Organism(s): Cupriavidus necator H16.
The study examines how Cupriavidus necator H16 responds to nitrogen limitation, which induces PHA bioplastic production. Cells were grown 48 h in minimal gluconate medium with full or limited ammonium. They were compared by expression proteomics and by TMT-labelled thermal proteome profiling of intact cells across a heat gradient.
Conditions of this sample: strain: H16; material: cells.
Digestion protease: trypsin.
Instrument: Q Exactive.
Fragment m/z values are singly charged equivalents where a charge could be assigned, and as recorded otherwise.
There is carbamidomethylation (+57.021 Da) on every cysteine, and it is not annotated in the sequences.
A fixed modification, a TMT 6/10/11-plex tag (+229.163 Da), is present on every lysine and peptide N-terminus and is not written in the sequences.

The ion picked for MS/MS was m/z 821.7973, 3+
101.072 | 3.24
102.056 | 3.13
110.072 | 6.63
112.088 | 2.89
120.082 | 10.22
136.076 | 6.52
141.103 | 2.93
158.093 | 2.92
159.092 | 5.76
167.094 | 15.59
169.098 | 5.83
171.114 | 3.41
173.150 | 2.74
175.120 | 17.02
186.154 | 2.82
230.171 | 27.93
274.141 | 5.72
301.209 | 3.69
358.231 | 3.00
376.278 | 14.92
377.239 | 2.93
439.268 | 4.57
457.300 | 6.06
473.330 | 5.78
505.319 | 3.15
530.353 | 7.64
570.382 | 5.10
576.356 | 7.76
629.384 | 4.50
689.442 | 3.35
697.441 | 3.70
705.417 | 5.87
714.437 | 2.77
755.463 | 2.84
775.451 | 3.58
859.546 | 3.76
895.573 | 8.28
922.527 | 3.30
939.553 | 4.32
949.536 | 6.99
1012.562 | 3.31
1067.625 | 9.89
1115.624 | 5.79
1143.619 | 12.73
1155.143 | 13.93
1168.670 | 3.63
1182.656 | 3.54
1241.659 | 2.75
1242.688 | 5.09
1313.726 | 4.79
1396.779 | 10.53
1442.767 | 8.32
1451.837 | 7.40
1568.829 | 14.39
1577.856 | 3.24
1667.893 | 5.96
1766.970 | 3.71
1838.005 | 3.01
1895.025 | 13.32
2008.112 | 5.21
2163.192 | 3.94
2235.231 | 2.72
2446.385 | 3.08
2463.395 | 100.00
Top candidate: AGVLANAADRIDGDVVAGLPALR
Chance of being right: 0.99
Runners-up: none
Mods: only the fixed ones | Elemental formula: C104[13C]4H184N31[15N]O33 | Mass error: -4.4 ppm | Cleavages seen: 16 of 22 | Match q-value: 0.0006 | From protein: D-glycerate dehydrogenase (H16_A2586, Q0K8K2) | Measured neutral mass: 2462.370 Da
Ions assigned:
101.072 | 3.24 = n/a
102.056 | 3.13 = n/a
110.072 | 6.63 = n/a
112.088 | 2.89 = imm R-NH3
120.082 | 10.22 = n/a
136.076 | 6.52 = n/a
141.103 | 2.93 = n/a
158.093 | 2.92 = y1-NH3
159.092 | 5.76 = n/a
167.094 | 15.59 = n/a
169.098 | 5.83 = n/a
171.114 | 3.41 = n/a
173.150 | 2.74 = n/a
175.120 | 17.02 = y1
186.154 | 2.82 = n/a
230.171 | 27.93 = cleaved tag
274.141 | 5.72 = n/a
301.209 | 3.69 = b1
358.231 | 3.00 = b2
376.278 | 14.92 = n/a
377.239 | 2.93 = n/a
439.268 | 4.57 = y4-NH3
457.300 | 6.06 = b3
473.330 | 5.78 = n/a
505.319 | 3.15 = n/a
530.353 | 7.64 = n/a
570.382 | 5.10 = b4
576.356 | 7.76 = n/a
629.384 | 4.50 = n/a
689.442 | 3.35 = n/a
697.441 | 3.70 = y7
705.417 | 5.87 = n/a
714.437 | 2.77 = n/a
755.463 | 2.84 = b6
775.451 | 3.58 = n/a
859.546 | 3.76 = n/a
895.573 | 8.28 = y9
922.527 | 3.30 = n/a
939.553 | 4.32 = n/a
949.536 | 6.99 = n/a
1012.562 | 3.31 = b9
1067.625 | 9.89 = y11
1115.624 | 5.79 = n/a
1143.619 | 12.73 = n/a
1155.143 | 13.93 = n/a
1168.670 | 3.63 = b10
1182.656 | 3.54 = y12
1241.659 | 2.75 = n/a
1242.688 | 5.09 = n/a
1313.726 | 4.79 = n/a
1396.779 | 10.53 = b12
1442.767 | 8.32 = n/a
1451.837 | 7.40 = y14
1568.829 | 14.39 = b14
1577.856 | 3.24 = n/a
1667.893 | 5.96 = b15
1766.970 | 3.71 = b16
1838.005 | 3.01 = b17
1895.025 | 13.32 = b18
2008.112 | 5.21 = b19
2163.192 | 3.94 = y22
2235.231 | 2.72 = n/a
2446.385 | 3.08 = n/a
2463.395 | 100.00 = precursor